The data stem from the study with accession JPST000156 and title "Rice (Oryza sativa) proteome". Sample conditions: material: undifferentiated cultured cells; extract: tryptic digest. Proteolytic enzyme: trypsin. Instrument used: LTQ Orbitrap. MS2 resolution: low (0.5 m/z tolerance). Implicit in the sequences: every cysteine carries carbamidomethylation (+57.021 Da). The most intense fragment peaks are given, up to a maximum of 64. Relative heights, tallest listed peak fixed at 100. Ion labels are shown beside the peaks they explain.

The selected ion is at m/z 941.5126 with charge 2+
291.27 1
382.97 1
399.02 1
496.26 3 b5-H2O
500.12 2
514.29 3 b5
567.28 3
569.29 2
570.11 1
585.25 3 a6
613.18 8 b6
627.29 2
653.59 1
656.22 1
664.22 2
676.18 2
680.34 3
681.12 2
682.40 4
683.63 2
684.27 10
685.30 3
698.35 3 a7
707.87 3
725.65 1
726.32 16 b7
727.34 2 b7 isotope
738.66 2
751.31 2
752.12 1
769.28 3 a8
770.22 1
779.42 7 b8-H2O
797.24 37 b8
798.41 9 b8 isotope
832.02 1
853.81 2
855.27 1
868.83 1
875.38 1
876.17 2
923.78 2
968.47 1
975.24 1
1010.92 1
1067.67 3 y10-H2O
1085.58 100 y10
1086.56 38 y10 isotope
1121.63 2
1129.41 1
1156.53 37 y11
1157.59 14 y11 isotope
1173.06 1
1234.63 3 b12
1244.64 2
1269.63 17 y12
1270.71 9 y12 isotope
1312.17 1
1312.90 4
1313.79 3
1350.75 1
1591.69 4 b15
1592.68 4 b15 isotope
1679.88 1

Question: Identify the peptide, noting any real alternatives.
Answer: AVIDDVLAPLNLDEISGK - 99%

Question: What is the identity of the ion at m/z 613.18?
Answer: That's b6 at m/z 613.18, in other words the first 6 residues (AVIDDV), charge 1+.

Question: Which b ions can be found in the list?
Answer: b5, b6, b7, b8, b12 and b15.

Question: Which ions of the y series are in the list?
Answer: y10, y11 and y12.

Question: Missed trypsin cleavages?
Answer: Count: 0.